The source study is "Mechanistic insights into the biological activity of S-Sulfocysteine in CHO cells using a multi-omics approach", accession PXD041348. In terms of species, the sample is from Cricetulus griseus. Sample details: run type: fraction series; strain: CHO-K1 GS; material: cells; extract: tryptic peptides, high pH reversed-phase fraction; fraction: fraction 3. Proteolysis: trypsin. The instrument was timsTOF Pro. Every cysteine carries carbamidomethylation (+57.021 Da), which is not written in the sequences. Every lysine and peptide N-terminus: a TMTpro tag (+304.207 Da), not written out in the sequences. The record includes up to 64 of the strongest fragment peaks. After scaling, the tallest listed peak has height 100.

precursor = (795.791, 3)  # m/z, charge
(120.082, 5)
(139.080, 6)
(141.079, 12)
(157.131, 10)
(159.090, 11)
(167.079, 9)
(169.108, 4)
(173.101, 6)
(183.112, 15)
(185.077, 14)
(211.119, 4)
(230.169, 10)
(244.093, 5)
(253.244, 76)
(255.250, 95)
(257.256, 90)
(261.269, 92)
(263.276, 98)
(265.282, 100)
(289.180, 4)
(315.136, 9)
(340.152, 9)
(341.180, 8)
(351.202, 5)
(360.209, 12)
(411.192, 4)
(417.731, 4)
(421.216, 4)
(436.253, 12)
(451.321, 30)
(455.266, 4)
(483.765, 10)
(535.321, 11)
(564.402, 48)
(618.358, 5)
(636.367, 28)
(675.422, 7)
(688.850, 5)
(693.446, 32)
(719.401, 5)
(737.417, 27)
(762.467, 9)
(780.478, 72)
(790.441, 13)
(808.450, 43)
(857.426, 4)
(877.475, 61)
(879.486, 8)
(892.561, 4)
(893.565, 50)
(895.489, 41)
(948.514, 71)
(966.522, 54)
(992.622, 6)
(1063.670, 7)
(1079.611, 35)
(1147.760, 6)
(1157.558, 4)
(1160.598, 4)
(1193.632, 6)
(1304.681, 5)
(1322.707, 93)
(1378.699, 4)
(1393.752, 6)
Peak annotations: y1 +K (451.321); y2 +L (564.402); y3 +E (693.446); y4 +S (780.478); y5 +L (893.565); y6 +V (992.622); y7 +A (1063.670); b1 +M (436.253); b2 +V (535.321); b3 +T (636.367); b4 +T (737.417); b5 +A (808.450); b6 +S (895.489); b7 +A (966.522); b8 +L (1079.611); b9 +N (1193.632); b10 +E (1322.707); b11 +A (1393.752); y4-H2O (762.467); b3-H2O (618.358); b4-H2O (719.401); b5-H2O (790.441); b6-H2O (877.475); b7-H2O (948.514); b10-H2O (1304.681); int(NE) (244.093)
Putative peptide: MVTTASALNEAVLSELK (firm)
Calculated monoisotopic mass: 2384.3482 Da
Backbone bonds with an ion: 16 of 16
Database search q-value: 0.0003
Measured neutral mass: 2384.351 Da
Order not fixed by the main ion series: none